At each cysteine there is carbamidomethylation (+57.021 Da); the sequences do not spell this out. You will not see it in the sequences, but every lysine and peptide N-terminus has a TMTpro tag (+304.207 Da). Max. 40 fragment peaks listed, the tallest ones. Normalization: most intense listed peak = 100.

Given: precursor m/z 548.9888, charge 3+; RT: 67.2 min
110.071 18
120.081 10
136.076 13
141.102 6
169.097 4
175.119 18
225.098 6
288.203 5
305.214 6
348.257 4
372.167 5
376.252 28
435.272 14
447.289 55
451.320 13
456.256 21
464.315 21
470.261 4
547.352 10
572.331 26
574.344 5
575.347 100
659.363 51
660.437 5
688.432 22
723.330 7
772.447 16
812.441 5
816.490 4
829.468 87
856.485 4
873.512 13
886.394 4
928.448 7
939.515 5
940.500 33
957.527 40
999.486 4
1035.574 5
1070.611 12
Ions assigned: 575.347 (b3), 829.468 (y7), 447.289 (b2), 659.363 (y5), 957.527 (y8), 940.500 (y8-17), 376.252 (b1), 572.331 (y4), 688.432 (b4), 175.119 (y1), 110.071 (imm(H)), 772.447 (y6), 435.272 (y3), 873.512 (b6), 1070.611 (y9), 547.352 (a3), 120.081 (imm(F)), 305.214 (cleaved tag), 225.098 (int(SH)), 812.441 (y7-17), 660.437 (a4), 372.167 (int(SHF)), 288.203 (y2), 939.515 (y8-18), 470.261 (y8-18^2), 348.257 (a1), 816.490 (b5), 856.485 (b6-17)
Peptide candidates:
#1 AAQLQGLSHFLR, 99%
Modified residues: only the fixed ones
Elemental formula: C68[13C]7H122N20[15N]2O19
Precursor error: +0.8 ppm
Share of listed intensity explained: 85%
Bond coverage: 11 of 11
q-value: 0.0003
Neutral mass: 1643.945 Da
Residues the ladder does not order: none

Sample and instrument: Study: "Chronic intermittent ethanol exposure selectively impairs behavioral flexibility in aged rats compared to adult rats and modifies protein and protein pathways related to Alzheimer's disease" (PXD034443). Source organism: Rattus norvegicus. The proteins were cleaved with trypsin. Acquisition instrument: Q Exactive HF.